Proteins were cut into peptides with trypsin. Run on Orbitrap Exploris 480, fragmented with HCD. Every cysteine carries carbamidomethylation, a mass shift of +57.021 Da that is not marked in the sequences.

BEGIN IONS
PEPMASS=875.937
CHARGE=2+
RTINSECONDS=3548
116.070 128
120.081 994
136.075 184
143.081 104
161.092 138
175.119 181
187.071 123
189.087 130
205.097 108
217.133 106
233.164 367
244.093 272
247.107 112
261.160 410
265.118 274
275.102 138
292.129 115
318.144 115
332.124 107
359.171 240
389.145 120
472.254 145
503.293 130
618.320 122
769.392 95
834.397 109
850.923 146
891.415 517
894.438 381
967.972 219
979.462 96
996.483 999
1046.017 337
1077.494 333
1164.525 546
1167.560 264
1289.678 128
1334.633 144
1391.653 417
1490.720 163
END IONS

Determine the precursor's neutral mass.
A neutral mass of 1749.859 Da follows from (m/z − 1.00728) × 2.

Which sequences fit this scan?
LFVGGLSWGTDDQSLR (confidence 99%)

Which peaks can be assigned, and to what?
mz,ion
120.081,imm F
1164.525,y10
891.415,y8
1391.653,y13
261.160,b2
233.164,a2
1077.494,y9
244.093,int. DQ
175.119,y1
1490.720,y14
1334.633,y12
503.293,y4
618.320,y5
834.397,y7

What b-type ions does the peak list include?
b2.

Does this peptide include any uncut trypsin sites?
Zero.

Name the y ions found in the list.
y1, y4, y5, y7, y8, y9, y10, y12, y13 and y14.

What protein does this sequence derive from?
RRM domain-containing protein (HID58_028808, A0ABQ8CC75, Brassica napus), residues 38 to 53; it is shared, with other genes numbering 7.